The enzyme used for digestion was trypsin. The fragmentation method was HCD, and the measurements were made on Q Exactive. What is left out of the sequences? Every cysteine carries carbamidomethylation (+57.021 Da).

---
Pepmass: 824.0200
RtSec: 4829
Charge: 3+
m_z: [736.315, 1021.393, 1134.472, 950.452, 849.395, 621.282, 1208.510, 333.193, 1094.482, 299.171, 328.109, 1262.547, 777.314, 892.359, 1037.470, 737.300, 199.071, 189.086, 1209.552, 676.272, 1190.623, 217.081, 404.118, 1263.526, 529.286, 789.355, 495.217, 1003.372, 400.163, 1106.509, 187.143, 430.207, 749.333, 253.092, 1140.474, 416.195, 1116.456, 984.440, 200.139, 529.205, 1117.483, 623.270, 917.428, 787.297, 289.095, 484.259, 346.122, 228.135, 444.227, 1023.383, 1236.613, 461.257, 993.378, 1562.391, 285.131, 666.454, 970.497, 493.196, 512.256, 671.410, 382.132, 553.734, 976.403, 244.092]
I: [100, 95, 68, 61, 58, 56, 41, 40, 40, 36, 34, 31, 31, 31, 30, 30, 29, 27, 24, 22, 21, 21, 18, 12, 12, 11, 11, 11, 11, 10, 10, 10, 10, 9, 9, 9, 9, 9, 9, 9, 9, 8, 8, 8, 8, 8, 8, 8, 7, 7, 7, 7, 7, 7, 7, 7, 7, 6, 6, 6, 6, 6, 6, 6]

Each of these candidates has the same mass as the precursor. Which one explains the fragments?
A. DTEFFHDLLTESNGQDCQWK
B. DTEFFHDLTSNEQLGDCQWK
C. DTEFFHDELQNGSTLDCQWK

Option C, DTEFFHDELQNGSTLDCQWK.

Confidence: confident, 99%
Assignments: 333.193: y_2, 461.257: y_3, 621.282: y_4, 736.315: y_5, 849.395: y_6, 950.452: y_7, 1037.470: y_8, 1094.482: y_9, 217.081: b_2, 346.122: b_3, 493.196: b_4, 777.314: b_6, 892.359: b_7, 1021.393: b_8, 1134.472: b_9, 1262.547: b_10, 444.227: y_3-NH3, 416.195: y_6-H2O 2+, 199.071: b_2-H2O, 328.109: b_3-H2O, 1003.372: b_8-H2O, 1116.456: b_9-H2O, 189.086: a_2, 253.092: HD internal, 289.095: CQ internal, 400.163: FHD internal, 495.217: HDEL internal, 529.205: FHDE internal